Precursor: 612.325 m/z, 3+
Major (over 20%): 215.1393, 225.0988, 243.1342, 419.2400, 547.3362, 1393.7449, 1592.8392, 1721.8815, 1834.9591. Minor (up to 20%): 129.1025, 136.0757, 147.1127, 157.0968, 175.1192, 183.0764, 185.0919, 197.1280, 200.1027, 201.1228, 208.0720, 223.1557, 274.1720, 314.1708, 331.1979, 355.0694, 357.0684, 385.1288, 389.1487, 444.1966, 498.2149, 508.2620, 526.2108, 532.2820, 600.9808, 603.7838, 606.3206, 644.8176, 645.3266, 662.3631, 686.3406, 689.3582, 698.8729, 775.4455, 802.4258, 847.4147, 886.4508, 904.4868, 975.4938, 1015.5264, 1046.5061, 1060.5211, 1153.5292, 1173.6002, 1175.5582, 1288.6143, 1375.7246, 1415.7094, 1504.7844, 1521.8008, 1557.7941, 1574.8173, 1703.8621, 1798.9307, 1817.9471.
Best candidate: LEAQPLKEELDKPFR, carrying a sodium ion in place of a proton (+21.982 Da) at an undetermined site 90%
Measured neutral mass: 1833.953 Da
Annotated peaks: 175.1192 [y1] | 200.1027 [int. AQ] | 215.1393 [a2] | 243.1342 [b2] | 274.1720 [y4^2+] | 314.1708 [b3] | 419.2400 [y3] | 547.3362 [y4] | 606.3206 [prec-18^3+] | 644.8176 [b11^2+] | 645.3266 [y5-17] | 662.3631 [y5] | 775.4455 [y6] | 904.4868 [y7] | 1060.5211 [b9] | 1173.6002 [b10] | 1375.7246 [y11-18] | 1393.7449 [y11] | 1504.7844 [y12-17] | 1521.8008 [y12] | 1574.8173 [y13-18] | 1592.8392 [y13] | 1703.8621 [y14-18] | 1721.8815 [y14] | 1834.9591 [prec]

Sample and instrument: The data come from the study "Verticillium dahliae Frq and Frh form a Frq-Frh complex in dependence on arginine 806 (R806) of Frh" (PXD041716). Sample source (organism): Verticillium dahliae JR2. Sample details: strain: JR2; material: mycelium; medium: simulated xylem medium; time: 2 days; extract: GFP pull-down eluate. Proteins were proteolysed with trypsin. Run on Q Exactive HF. These are deconvoluted peaks, so an ion of higher charge, the precursor included, can appear at its 1+ m/z.